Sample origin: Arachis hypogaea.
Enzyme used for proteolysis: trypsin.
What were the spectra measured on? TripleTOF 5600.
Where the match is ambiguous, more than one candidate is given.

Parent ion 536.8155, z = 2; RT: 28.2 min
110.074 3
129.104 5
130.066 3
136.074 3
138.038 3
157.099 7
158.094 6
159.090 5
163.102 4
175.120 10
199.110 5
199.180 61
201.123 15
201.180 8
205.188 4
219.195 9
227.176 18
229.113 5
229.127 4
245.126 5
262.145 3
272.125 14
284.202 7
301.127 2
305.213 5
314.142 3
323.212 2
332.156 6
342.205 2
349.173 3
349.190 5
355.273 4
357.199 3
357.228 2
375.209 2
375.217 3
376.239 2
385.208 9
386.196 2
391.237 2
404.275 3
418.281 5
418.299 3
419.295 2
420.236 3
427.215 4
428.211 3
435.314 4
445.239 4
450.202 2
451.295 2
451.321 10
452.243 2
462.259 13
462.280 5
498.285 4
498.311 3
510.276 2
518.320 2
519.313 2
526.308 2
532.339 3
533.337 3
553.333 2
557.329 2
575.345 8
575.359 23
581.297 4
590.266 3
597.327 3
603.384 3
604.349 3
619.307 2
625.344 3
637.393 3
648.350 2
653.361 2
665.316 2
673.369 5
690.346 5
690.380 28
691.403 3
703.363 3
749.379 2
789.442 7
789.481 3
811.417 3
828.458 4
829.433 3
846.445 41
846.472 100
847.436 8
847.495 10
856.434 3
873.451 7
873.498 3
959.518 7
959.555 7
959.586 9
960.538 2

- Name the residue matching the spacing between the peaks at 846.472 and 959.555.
  The spacing of 113.083 matches leucine or isoleucine (L/I), whose residue mass is 113.084.

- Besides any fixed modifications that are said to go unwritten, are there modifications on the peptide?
  Nope.

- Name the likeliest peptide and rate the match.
  IIGVDILSSR
Est. probability: 0.99
Other possibilities: none

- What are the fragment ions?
  y(1): 175.120
y(2): 262.145
y(3): 349.190
y(4): 462.259
y(5): 575.345
y(6): 690.380
y(7): 789.442
y(8): 846.472
y(9): 959.555
b(2): 227.176
b(3): 284.202
b(5): 498.285
y(1)-NH3: 158.094
y(2)-NH3: 245.126
y(3)-NH3: 332.156
y(4)-NH3: 445.239
y(5)-H2O: 557.329
y(6)-NH3: 673.369
y(8)-H2O: 828.458
y(8)-NH3: 829.433
a(2): 199.180
GV-CO internal: 129.104
GV internal: 157.099
LS internal: 201.123
GVD internal: 272.125
DIL internal: 342.205
IGVD internal: 385.208

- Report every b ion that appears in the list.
  b2, b3 and b5.